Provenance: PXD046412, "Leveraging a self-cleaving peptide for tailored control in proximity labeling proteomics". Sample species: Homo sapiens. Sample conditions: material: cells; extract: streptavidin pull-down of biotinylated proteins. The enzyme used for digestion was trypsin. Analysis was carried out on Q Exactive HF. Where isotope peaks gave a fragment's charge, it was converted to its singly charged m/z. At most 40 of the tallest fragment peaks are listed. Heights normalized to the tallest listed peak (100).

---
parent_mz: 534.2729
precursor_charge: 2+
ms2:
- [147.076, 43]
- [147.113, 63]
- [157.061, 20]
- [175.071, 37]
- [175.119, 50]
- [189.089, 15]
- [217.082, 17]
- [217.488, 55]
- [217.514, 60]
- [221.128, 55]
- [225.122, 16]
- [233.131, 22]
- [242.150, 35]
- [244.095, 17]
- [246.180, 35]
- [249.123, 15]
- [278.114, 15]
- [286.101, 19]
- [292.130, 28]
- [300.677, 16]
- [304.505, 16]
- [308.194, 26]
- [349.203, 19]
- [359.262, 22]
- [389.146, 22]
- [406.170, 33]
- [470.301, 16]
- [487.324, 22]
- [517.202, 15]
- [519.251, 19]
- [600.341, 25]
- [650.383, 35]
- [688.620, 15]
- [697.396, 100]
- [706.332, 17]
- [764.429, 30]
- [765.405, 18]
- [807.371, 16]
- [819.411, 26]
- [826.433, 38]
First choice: SSENYQIVK (prob. 99%)
Modifications: none
Molecular formula: C46H74N12O17
Error: +1.6 ppm
Cleavages seen: 7 of 8
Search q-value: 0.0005
Protein's organism: Homo sapiens
Residues the ladder does not order: none
Peak assignments: a2 at 147.076; y1 at 147.113; b2-18 at 157.061; b2 at 175.071; y2 at 246.180; b3-18 at 286.101; y3 at 359.262; internal-NYQ at 406.170; y4-17 at 470.301; y4 at 487.324; y5 at 650.383; y6 at 764.429